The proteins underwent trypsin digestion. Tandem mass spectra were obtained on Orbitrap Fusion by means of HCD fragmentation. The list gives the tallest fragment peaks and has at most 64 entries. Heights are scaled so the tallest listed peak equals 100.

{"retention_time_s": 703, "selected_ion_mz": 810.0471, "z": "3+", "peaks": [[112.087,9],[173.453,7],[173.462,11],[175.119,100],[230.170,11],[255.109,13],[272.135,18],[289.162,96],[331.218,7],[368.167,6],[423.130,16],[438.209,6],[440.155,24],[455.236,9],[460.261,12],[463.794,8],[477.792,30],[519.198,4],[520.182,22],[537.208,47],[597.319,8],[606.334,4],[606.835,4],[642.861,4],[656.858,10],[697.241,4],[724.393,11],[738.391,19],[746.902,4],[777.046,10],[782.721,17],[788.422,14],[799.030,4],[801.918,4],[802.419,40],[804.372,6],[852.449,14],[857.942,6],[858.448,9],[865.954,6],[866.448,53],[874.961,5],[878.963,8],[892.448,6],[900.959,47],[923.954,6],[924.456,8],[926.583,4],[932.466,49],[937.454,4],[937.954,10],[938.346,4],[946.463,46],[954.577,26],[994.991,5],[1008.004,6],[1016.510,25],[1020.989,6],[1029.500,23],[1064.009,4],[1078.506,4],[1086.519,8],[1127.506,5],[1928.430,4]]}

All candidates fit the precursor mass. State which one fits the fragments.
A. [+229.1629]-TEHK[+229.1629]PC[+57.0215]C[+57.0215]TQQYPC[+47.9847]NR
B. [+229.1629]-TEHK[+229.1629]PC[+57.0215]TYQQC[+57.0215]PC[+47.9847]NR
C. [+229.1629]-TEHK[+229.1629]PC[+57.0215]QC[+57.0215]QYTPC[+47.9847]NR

The answer is [+229.1629]-TEHK[+229.1629]PC[+57.0215]TYQQC[+57.0215]PC[+47.9847]NR, option B.

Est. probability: 0.90
Fragment annotation: 112.087 [imm. R-NH3] | 175.119 [y1] | 230.170 [whole tag] | 272.135 [y2-NH3] | 289.162 [y2] | 331.218 [b1] | 423.130 [y3-NH3] | 440.155 [y3] | 460.261 [b2] | 477.792 [b4++] | 519.198 [y4-H2O] | 520.182 [y4-NH3] | 537.208 [y4] | 597.319 [b3] | 606.334 [b6++] | 606.835 [b6++ iso1] | 656.858 [b7++] | 697.241 [y5] | 738.391 [b8++] | 802.419 [b9++] | 804.372 [p-NH3+++] | 857.942 [b10-NH3++] | 858.448 [b10-NH3++ iso1] | 866.448 [b10++] | 926.583 [a4] | 937.454 [b11-H2O++] | 937.954 [b11-NH3++] | 946.463 [b11++] | 954.577 [b4] | 994.991 [b12++] | 1127.506 [b14++]